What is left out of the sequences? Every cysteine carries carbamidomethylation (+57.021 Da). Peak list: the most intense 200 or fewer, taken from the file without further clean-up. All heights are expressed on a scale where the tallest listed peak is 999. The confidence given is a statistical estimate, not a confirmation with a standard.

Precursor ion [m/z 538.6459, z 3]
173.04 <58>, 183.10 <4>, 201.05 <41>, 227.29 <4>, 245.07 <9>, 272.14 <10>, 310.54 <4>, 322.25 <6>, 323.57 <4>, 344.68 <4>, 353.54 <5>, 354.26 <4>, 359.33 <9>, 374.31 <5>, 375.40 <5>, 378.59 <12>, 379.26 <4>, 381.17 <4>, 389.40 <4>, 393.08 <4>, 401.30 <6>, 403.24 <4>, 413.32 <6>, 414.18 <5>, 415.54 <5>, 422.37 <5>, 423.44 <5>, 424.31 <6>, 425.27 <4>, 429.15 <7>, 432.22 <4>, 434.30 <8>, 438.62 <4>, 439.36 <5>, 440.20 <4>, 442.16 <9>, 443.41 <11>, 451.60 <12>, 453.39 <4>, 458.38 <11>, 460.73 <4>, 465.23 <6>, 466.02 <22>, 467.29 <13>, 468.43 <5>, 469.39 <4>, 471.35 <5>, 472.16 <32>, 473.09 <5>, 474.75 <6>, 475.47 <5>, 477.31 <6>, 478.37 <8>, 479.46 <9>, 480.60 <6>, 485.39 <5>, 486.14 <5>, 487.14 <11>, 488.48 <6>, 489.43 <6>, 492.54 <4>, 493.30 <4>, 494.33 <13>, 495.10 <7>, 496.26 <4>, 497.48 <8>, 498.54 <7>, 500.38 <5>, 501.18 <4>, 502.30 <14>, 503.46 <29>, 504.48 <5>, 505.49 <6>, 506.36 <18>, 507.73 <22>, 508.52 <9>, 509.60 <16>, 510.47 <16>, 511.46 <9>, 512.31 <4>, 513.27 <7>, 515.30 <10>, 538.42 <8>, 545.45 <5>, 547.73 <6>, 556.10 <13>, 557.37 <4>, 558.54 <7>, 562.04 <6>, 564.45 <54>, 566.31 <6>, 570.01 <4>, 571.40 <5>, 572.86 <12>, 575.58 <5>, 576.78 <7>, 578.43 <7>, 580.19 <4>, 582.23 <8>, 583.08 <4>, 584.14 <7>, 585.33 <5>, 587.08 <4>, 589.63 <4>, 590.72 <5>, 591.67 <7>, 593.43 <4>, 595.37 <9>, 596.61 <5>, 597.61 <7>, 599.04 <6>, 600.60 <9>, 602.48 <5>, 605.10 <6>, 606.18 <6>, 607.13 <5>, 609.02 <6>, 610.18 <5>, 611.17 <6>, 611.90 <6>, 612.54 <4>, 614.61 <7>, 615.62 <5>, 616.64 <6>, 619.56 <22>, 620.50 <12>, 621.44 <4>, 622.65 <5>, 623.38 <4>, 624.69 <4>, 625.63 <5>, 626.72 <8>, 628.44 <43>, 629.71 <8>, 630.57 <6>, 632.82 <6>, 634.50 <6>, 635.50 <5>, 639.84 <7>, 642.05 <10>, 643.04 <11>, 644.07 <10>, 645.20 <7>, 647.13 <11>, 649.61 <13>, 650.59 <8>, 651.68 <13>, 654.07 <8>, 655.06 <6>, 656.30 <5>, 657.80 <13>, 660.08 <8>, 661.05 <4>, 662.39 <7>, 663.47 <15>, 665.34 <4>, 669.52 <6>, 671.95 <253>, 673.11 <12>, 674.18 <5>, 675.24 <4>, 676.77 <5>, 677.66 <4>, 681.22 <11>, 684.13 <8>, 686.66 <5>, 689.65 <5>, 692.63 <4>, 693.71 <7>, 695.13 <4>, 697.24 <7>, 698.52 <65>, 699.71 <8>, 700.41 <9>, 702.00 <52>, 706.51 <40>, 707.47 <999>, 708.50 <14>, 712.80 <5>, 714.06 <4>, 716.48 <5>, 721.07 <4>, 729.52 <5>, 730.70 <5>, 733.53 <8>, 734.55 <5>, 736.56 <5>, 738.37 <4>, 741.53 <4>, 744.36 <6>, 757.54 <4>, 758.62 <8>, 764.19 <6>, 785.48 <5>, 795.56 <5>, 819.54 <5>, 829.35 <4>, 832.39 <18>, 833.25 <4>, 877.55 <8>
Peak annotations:
m/z 173.04: a2
m/z 201.05: b2
m/z 472.16: y12+++
m/z 507.73: y8++
m/z 564.45: y9++
m/z 619.56: y10-H2O++
m/z 628.44: y10++
m/z 671.95: y11++
m/z 698.52: y12-H2O++
m/z 707.47: y12++
Proposed sequence: SLASQLEEIKLQVR
How sure: 0.90
PTMs: none
Elemental formula: C70H124N20O23
Theoretical neutral mass: 1612.9148 Da
Precursor error: +0.6 ppm
Matched intensity: 54%
Backbone bonds with an ion: 5 of 13
Observed mass: 1612.916 Da
Order not fixed by the main ion series: S1-L2, E7-R14

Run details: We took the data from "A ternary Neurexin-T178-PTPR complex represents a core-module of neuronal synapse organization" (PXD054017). The study covers Mus musculus and Rattus norvegicus. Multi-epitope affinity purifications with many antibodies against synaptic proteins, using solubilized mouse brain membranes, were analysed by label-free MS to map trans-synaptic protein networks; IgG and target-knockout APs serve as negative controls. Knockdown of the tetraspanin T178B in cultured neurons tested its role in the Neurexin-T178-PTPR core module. The sample: material: brain membrane fraction; treatment: affinity purification with anti-NRX3; method: Orbitrap Elite, CID top10. For digestion, trypsin was used. Fragment masses are of low resolution, good to about 0.5 m/z.